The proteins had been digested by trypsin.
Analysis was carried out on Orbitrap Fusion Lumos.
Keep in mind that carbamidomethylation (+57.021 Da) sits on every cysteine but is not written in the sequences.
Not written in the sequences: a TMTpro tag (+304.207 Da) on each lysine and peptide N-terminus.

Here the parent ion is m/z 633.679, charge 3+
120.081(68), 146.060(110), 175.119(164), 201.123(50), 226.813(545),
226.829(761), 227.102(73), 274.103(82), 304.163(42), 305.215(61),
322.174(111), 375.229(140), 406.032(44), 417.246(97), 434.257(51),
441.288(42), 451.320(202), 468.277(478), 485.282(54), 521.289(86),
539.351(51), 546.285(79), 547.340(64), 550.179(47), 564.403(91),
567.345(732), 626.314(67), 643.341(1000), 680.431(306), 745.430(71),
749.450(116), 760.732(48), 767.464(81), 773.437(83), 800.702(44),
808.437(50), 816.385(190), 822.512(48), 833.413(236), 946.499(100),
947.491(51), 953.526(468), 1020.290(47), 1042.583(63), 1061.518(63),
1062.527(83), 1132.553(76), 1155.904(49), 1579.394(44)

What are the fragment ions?
y1 +R = 175.119; y2 +E = 304.163; y3 +L = 417.246; y4 +E = 546.285; y5 +P = 643.341; y5++ = 322.174; y6 +W(kyn) = 833.413; y7 +I = 946.499; y8 +D = 1061.518; y9 +A = 1132.553; b1 +Y = 468.277; b2 +V = 567.345; b3 +L = 680.431; b4 +S = 767.464; b6 +AD = 953.526; y5-NH3 = 626.314; y6-NH3 = 816.385; b4-H2O = 749.450; a2 = 539.351; int(LS) = 201.123; int(PE) = 227.102; int(SAD) = 274.103; cleaved tag = 305.215; y8 13C = 1062.527

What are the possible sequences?
YVLSADIW(kyn)PELER - 90%

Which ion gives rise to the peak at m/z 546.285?
Ion: y4. m/z: 546.285. Corresponds to the last 4 residues (ELER), charge 1+.